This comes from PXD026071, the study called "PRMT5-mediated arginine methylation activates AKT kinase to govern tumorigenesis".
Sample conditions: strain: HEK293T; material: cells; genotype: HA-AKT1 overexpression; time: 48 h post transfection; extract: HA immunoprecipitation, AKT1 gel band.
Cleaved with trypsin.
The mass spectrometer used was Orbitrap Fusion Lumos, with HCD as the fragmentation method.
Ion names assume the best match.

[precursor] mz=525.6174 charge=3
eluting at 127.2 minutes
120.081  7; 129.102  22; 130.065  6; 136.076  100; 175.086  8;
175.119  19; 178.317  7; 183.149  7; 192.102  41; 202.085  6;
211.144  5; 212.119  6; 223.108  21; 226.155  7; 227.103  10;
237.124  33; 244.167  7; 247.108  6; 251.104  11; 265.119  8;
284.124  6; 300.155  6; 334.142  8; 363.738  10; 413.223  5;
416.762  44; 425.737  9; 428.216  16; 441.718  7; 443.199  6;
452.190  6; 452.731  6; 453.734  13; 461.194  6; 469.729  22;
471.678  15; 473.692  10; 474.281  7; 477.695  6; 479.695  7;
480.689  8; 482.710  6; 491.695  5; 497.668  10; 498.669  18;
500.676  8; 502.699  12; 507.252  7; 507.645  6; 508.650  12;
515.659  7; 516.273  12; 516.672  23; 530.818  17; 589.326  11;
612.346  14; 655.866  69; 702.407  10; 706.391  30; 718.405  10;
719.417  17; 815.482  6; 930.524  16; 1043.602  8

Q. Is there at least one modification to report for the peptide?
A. Nope.

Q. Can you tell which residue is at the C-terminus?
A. Arginine, R.

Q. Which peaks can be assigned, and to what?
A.
y1	175.119
y6++	416.762
y7++	474.281
y8++	530.818
y9++	612.346
y10++	655.866
y11++	706.391
b2	265.119
y4-NH3	589.326
y5-NH3	702.407
y6-NH3	815.482
y7-NH3	930.524
y8-NH3	1043.602
b2-H2O	247.108
b3-H2O	334.142
a2	237.124
int SY-CO	223.108
int SY	251.104
imm(F)	120.081
imm(Y)	136.076

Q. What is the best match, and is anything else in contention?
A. YTSYIDLLQRFR
Chance of being right: 0.99
Also possible: none in contention

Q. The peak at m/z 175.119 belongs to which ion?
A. It is y1 at m/z 175.119: the last residue (R), charge 1+.

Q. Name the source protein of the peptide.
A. GATOR2 complex protein WDR24 (WDR24, Q96S15), residues 677 to 688.